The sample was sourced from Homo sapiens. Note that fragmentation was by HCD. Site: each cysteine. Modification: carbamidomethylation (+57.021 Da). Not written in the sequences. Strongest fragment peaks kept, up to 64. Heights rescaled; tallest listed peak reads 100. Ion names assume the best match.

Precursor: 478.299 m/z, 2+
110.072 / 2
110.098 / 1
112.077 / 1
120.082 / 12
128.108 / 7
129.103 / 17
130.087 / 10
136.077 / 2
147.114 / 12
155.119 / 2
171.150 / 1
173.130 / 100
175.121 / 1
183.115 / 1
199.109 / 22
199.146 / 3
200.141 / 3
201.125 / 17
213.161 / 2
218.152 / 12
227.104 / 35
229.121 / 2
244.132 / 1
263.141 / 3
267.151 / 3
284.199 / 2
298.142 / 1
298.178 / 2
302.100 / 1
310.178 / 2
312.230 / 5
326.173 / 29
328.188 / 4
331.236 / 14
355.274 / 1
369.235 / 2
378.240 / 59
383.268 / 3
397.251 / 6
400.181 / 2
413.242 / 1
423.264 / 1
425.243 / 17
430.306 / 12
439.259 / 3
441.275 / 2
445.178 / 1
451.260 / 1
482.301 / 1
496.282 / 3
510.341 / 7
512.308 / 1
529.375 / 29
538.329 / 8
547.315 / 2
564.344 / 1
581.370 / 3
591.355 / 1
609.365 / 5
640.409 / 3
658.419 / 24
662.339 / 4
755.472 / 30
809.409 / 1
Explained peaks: y1-18 at 129.103, y1-17 at 130.087, y1 at 147.114, int(VV-28) at 171.150, a2 at 173.130, b2-18 at 183.115, int(PE-28) at 199.109, int(VV) at 199.146, y2-18 at 200.141, b2 at 201.125, int(VL) at 213.161, y2 at 218.152, int(PE) at 227.104, int(EV) at 229.121, int(VLA) at 284.199, b3 at 298.178, int(EVV-18) at 310.178, int(VVL) at 312.230, int(VPE) at 326.173, int(EVV) at 328.188, y3 at 331.236, y7-18^2 at 369.235, y7^2 at 378.240, int(VVLA) at 383.268, int(VPEV) at 425.243, y4 at 430.306, int(EVVL) at 441.275, y5 at 529.375, int(PEVVL) at 538.329, int(PEVVLA) at 609.365, y6-18 at 640.409, y6 at 658.419, y7 at 755.472
Peptide: TVPEVVLAK
Chance of being right: 99%
Mods: none
Formula: C44H78N10O13
Calculated monoisotopic mass: 954.5750 Da
Intensity explained: 86%
Bond coverage: 7 of 8
Organism: Homo sapiens
Measured neutral mass: 954.583 Da